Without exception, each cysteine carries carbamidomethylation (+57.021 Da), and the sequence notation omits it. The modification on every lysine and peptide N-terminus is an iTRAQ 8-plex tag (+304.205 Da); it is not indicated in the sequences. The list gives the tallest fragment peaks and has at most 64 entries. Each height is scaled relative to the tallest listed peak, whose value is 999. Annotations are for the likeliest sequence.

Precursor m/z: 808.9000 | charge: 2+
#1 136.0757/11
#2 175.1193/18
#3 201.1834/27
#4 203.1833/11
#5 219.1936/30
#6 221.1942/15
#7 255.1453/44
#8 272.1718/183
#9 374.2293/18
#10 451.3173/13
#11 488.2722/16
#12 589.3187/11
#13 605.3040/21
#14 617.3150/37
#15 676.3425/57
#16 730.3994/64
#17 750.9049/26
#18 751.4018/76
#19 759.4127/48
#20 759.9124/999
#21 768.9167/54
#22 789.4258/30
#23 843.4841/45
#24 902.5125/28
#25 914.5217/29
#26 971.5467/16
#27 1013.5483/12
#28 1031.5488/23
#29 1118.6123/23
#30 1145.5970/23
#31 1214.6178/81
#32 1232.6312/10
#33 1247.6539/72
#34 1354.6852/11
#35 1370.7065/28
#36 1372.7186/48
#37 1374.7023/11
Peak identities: {"175.1193": "y1+", "255.1453": "y2-NH3+", "272.1718": "y2+", "488.2722": "b2-H3PO4+", "605.3040": "y5+", "617.3150": "b3-H3PO4+", "676.3425": "y6+", "730.3994": "b4-H3PO4+", "759.9124": "p-H3PO4++", "789.4258": "y7+", "843.4841": "b5-H3PO4+", "902.5125": "y8+", "914.5217": "b6-H3PO4+", "971.5467": "b7-H3PO4+", "1013.5483": "y9-H2O+", "1031.5488": "y9+", "1118.6123": "b8-H3PO4+", "1145.5970": "y10+", "1247.6539": "b9-H3PO4+"}
Leading candidate: S[Phospho]NELIAGFEPR [0.99]
Modifications: phosphorylation on S1; Chemical formula: C61[13C]7H110N18[15N]O24P; Calculated monoisotopic mass: 1615.7914 Da; Mass error: -3.7 ppm; Precursor neutral mass: 1615.785 Da

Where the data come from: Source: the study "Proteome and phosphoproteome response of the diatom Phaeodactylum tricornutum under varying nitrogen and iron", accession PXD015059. The sample originates from Phaeodactylum tricornutum. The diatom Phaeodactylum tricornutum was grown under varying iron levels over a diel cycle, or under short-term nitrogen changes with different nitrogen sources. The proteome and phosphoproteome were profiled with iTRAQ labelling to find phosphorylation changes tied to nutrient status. Experimental condition: material: cells; fraction: fraction 2. The instrument used was LTQ Orbitrap Velos.